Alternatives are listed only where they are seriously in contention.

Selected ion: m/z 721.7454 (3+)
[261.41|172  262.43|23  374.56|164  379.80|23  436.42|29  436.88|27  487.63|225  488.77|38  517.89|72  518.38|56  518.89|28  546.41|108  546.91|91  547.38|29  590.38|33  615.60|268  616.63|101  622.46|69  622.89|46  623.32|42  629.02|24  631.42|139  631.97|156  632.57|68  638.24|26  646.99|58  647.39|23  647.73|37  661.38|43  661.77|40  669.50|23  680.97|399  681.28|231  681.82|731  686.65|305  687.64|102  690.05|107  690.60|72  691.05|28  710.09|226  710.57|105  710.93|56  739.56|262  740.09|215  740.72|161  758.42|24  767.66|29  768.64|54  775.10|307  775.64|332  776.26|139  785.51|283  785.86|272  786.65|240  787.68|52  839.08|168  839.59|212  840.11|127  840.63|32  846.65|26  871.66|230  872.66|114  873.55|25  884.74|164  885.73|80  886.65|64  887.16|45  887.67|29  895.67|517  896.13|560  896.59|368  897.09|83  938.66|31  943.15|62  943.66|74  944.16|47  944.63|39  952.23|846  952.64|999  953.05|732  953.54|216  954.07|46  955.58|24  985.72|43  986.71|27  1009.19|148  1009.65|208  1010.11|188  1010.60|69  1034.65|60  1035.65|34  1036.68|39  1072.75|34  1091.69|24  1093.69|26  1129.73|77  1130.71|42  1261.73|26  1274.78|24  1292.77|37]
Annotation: {"261.41": "y2", "374.56": "y3", "487.63": "y4", "615.60": "y5", "686.65": "y6", "785.51": "y7", "884.74": "y8", "985.72": "y9", "1072.75": "y10", "1129.73": "y11", "1292.77": "y12", "871.66": "b8", "1034.65": "b9", "1091.69": "b10", "690.05": "b13(2+)", "739.56": "b14(2+)", "775.10": "b15(2+)", "839.08": "b16(2+)", "895.67": "b17(2+)", "952.23": "b18(2+)", "1009.19": "b19(2+)", "767.66": "y7-18", "680.97": "b13-18(2+)", "546.41": "b5 or b10(2+)", "488.77": "y4 13C", "616.63": "y5 13C", "687.64": "y6 13C", "872.66": "b8 13C", "885.73": "y8 13C", "986.71": "y9 13C", "1035.65": "b9 13C", "1130.71": "y11 13C"}
Rank 1: HVVLPDPIYGSTVVAQLINK, very strong
Modified residues: none
Calculated mass: 2162.2099 Da
Explained intensity: 39%
Cleavages seen: 12 of 19
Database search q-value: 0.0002
Residues whose order the peaks leave open: H1-I8

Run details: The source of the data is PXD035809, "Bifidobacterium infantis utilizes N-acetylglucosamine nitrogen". The study covers Bifidobacterium longum subsp. infantis and Bifidobacterium longum subsp. infantis ATCC 15697 = JCM 1222 = DSM 20088. Experimental condition: strain: ATCC 15697 (UMA 272); material: cells; medium: modified MRS with L-cysteine 0.03% only; time: mid-exponential phase. Protein cleavage by trypsin. MS/MS acquired on Orbitrap Fusion. Low-resolution MS/MS; allow 0.5 m/z on fragment masses.